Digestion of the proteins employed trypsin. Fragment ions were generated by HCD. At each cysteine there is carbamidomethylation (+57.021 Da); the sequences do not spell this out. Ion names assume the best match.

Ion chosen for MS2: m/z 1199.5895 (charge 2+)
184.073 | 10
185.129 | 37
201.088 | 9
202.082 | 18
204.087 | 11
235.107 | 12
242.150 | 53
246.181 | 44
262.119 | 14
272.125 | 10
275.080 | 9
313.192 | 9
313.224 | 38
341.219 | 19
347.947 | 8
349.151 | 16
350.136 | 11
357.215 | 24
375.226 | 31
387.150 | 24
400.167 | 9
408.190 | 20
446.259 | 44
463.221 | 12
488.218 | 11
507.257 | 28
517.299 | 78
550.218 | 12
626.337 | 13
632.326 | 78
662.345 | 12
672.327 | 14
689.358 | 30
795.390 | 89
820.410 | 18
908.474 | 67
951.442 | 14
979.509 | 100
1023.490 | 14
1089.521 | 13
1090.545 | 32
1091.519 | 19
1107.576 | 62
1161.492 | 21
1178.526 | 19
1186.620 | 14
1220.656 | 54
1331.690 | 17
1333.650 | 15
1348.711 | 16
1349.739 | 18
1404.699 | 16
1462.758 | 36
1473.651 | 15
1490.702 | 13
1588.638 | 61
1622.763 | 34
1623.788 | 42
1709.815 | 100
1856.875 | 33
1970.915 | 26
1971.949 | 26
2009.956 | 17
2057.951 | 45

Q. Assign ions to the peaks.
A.
m/z 246.181: y2
m/z 375.226: y3
m/z 446.259: y4
m/z 517.299: y5
m/z 632.326: y6
m/z 795.390: y7
m/z 908.474: y8
m/z 979.509: y9
m/z 1107.576: y10
m/z 1220.656: y11
m/z 1348.711: y12
m/z 1462.758: y13
m/z 1622.763: y14
m/z 1709.815: y15
m/z 1856.875: y16
m/z 1970.915: y17
m/z 2057.951: y18
m/z 185.129: b2
m/z 242.150: b3
m/z 341.219: b4
m/z 689.358: b7
m/z 1178.526: b11
m/z 1490.702: b14
m/z 357.215: y3-H2O
m/z 1090.545: y10-NH3
m/z 1331.690: y12-NH3
m/z 672.327: b7-NH3
m/z 1161.492: b11-NH3
m/z 313.224: a4
m/z 184.073: internal SN-H2O
m/z 201.088: internal AE
m/z 202.082: internal SN
m/z 235.107: internal FS
m/z 262.119: internal NF
m/z 272.125: internal AAE
m/z 275.080: internal CN
m/z 349.151: internal SNF
m/z 350.136: internal YDA
m/z 387.150: internal DAAE
m/z 463.221: internal ALYD

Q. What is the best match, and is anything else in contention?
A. {"ALGVSNFSCNQLQALYDAAEVK": "99%"}

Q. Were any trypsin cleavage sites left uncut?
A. No missed sites.

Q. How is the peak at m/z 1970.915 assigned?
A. The ion observed at m/z 1970.915 is y17. It represents the last 17 residues (NFSCNQLQALYDAAEVK), charge 1+.